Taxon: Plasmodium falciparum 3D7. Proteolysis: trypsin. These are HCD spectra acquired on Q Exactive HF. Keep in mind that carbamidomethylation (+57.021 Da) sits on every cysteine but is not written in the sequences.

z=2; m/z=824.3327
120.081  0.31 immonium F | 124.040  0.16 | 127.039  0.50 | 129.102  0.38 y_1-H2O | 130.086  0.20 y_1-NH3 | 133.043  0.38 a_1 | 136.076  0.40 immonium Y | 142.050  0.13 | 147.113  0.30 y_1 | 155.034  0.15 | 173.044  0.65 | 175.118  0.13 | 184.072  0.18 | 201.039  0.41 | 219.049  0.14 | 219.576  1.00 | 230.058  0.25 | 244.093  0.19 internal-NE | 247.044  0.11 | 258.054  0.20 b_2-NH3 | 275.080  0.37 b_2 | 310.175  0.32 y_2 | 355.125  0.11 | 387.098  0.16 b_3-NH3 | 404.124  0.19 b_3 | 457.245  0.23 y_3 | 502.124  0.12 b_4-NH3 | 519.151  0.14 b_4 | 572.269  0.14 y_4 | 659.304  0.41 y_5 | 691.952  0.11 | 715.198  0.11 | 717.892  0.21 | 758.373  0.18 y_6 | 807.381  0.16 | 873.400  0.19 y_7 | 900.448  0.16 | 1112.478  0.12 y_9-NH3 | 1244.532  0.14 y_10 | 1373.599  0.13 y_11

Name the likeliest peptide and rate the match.
CNEDQQDVSDFYK
Confidence: confident, 99%

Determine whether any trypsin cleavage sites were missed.
Missed sites: 0.